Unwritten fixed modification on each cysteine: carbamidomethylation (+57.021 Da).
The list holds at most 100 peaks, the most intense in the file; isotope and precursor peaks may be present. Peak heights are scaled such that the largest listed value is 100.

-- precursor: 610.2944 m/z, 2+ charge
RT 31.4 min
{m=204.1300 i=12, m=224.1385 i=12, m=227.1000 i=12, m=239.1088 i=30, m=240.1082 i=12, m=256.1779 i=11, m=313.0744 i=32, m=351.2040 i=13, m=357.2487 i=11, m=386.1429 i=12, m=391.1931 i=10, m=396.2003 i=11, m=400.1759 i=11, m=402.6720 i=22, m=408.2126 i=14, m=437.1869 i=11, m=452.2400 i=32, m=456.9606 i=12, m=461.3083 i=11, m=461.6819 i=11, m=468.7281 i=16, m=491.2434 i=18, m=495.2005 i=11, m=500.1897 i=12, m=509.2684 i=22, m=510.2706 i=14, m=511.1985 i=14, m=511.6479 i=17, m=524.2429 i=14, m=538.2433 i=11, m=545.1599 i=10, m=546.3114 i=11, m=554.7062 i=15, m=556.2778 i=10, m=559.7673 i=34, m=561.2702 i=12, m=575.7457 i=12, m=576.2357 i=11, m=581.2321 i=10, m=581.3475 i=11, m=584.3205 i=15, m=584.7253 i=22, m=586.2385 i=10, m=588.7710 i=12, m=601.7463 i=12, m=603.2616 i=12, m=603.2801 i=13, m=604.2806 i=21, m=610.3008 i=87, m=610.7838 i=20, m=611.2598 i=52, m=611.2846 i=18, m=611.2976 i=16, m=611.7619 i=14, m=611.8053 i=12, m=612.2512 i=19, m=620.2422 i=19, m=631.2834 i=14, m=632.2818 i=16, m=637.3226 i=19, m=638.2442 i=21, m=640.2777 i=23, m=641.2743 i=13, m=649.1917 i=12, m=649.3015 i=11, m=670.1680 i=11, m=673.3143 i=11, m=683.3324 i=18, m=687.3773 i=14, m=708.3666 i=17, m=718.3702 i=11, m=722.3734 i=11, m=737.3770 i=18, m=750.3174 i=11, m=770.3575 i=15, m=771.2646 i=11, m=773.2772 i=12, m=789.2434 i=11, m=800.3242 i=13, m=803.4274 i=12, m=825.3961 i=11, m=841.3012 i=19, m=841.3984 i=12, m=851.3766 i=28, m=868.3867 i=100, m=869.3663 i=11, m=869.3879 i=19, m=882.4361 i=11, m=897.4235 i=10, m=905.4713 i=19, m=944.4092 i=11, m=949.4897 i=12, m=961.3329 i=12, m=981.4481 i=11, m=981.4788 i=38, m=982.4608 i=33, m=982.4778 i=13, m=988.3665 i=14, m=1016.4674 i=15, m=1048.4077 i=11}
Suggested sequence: THICAGASAFGK
Assignment confidence: 99%
Modified residues: only the fixed ones; Formula: C52H82N16O16S; Theoretical neutral mass: 1218.5815 Da; Precursor error: -6.0 ppm; Matched intensity: 24%; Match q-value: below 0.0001; Cleavage: one end was not made by the enzyme; Order not shown by the fragments: S8-A9, G11-K12
Matched peaks: 204.1300 (y2) | 239.1088 (b2) | 351.2040 (y3) | 491.2434 (y10++) | 509.2684 (y5) | 510.2706 (y5 13C) | 559.7673 (y11++) | 637.3226 (y7) | 640.2777 (b6) | 708.3666 (y8) | 851.3766 (b9-H2O) | 868.3867 (y9) | 869.3879 (y9 13C) | 981.4788 (y10) | 982.4778 (y10 13C) | 1016.4674 (b10)

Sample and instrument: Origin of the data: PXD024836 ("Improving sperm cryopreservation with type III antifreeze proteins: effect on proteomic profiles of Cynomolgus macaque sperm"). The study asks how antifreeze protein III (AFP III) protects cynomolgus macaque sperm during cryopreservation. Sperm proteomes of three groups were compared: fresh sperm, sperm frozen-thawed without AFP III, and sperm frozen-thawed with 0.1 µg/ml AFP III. The protein sample was treated with trypsin for digestion. Tandem mass spectra were obtained on timsTOF Pro.